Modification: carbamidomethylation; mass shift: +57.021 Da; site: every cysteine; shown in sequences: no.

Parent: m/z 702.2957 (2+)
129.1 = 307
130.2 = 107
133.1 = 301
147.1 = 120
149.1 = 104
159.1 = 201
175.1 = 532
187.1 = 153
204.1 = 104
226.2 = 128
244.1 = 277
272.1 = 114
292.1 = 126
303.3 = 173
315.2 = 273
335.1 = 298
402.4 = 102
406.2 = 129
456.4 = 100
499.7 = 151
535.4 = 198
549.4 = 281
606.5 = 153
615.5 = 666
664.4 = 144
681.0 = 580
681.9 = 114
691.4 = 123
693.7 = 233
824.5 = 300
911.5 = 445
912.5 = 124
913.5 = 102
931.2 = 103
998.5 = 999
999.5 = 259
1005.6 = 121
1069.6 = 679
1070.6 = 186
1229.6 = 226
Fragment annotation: 303.3 (y_2 +KR) | 402.4 (y_3 +V) | 549.4 (y_4 +F) | 664.4 (y_5 +D) | 824.5 (y_6 +C) | 911.5 (y_7 +S) | 456.4 (y_7^2) | 998.5 (y_8 +S) | 499.7 (y_8^2) | 1069.6 (y_9 +A) | 535.4 (y_9^2) | 1229.6 (y_10 +C) | 175.1 (b_1 +[Carbamyl]-M) | 335.1 (b_2 +C) | 406.2 (b_3 +A) | 147.1 (a_1) | 606.5 (y_10-H2O^2 or b_10-H2O^2) | 615.5 (y_10^2 or b_10^2) | 912.5 (y_7 13C) | 999.5 (y_8 13C) | 1070.6 (y_9 13C)
Likeliest peptide: [Carbamyl]-MCASSCDFVKR, probability 90%
Mass error: -1.7 ppm
Explained intensity: 64%
Protein match: Lymphocyte antigen 6H (Ly6h, Q9WUC3)
Position in protein: 71-81
Taxon: Mus musculus

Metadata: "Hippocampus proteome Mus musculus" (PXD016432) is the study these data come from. The material is from Mus musculus. Protease used: trypsin. Recorded with HCD fragmentation (instrument: Orbitrap Fusion ETD). Low-resolution MS/MS; allow 0.5 m/z on fragment masses.